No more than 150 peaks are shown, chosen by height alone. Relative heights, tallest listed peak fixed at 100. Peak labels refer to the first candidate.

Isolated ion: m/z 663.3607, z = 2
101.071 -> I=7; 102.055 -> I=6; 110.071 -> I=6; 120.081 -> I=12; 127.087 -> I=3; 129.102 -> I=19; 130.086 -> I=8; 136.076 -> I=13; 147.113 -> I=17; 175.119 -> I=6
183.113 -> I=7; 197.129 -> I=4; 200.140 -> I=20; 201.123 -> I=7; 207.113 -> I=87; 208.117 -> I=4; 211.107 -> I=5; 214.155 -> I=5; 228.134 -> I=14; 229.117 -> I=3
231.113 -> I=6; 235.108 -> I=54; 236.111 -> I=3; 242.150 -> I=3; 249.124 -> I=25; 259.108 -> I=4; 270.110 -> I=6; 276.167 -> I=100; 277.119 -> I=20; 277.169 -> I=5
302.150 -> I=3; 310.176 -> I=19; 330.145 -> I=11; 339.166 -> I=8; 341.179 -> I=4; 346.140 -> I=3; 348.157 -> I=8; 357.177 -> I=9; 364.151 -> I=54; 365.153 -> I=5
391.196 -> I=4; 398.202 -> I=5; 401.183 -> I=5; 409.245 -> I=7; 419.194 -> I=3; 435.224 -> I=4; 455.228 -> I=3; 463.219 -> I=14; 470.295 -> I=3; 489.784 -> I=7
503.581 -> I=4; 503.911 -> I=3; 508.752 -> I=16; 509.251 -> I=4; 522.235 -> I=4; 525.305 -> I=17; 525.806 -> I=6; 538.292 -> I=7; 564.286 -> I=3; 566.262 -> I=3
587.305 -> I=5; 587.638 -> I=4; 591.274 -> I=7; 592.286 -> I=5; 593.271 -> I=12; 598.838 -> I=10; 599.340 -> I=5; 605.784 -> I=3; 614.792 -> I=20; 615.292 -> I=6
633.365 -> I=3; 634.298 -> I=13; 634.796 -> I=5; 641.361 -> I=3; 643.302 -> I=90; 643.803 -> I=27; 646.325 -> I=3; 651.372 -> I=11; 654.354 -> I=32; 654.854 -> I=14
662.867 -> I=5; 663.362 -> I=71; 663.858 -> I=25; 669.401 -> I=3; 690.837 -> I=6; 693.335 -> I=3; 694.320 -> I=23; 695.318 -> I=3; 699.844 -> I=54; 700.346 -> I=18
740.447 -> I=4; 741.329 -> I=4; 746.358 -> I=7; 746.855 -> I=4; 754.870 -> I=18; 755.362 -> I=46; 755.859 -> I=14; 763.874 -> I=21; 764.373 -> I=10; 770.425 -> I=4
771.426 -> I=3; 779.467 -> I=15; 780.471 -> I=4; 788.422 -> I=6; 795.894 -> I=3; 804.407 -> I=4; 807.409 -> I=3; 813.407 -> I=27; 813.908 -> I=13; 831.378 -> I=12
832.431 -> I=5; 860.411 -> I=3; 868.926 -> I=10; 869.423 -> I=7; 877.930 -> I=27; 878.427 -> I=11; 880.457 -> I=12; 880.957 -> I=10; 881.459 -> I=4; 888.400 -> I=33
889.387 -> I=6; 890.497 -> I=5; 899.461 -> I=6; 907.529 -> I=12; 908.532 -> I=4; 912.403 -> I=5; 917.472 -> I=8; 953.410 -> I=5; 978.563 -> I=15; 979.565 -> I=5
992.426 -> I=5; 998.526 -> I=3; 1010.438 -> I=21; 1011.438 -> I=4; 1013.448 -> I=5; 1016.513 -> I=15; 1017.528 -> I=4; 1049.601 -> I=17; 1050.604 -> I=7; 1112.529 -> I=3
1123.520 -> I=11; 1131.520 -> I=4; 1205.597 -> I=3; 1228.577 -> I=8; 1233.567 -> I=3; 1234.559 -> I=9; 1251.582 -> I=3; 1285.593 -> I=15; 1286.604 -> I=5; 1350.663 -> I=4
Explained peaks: 663.36 = parent++ | 654.35 = parent-H2O++ | 249.12 = a2 | 663.86 = parent++ 13C | 277.12 = b2 | 129.10 = y1-H2O | 310.18 = y2 | 525.31 = y9++ | 1049.60 = y9 | 147.11 = y1 | 978.56 = y8 | 779.47 = y6 | 654.85 = parent-H2O++ 13C | 136.08 = Imm-Y | 120.08 = Imm-F | 907.53 = y7 | 651.37 = y5 | 330.15 = b3-H2O | 598.84 = y10++ | 348.16 = b3 | 917.47 = b8 | 130.09 = y1-NH3 | 409.25 = y3 | 1050.60 = y9 13C | 489.78 = y8++ | 538.29 = y4 | 101.07 = Imm-Q | 525.81 = y9++ 13C | 899.46 = b8-H2O | 102.06 = a1 | 890.50 = y7-NH3 | 979.57 = y8 13C | 599.34 = y10++ 13C | 401.18 = b4-H2O | 770.43 = b7-H2O | 259.11 = b2-H2O | 908.53 = y7 13C | 780.47 = y6 13C | 998.53 = b9-H2O | 633.37 = y5-H2O | 470.30 = int KIEV | 419.19 = b4 | 771.43 = b7-H2O 13C
Plausible peptides:
- EFAAQKIEVYK: 99%
Formula: C62H96N14O18
Theoretical neutral mass: 1324.7027 Da
Precursor error: +3.1 ppm
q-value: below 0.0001
Protein: Inosine/uridine-preferring nucleoside hydrolase (Celly_1373, F0RHT6)
Taxon: Cellulophaga lytica
Measured neutral mass: 1324.707 Da
Order not fixed by the main ion series: none
Likely interfering peptide: SFEVQIGPDKGHTAMDTR, 3+, precursor 663.66. Ions: 175.12 = y1 | 235.11 = b2 | 276.17 = y2 | 364.15 = b3 | 391.20 = y3 | 463.22 = b4 | 522.24 = y4 | 591.27 = b5 | 593.27 = y5 | 694.32 = y6 | 831.38 = y7 | 888.40 = y8 | 1131.52 = y10 | 1228.58 = y11 | 1285.59 = y12

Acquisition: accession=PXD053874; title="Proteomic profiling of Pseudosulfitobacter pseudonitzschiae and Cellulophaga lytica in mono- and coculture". Species listed for the study: Cellulophaga lytica and Pseudosulfitobacter pseudonitzschiae. Sample conditions: material: cells from agar colonies; medium: RMAR agar (1.2% agar). The peptides result from digestion with trypsin. Precursors were fragmented using HCD; instrument: Orbitrap Exploris 480.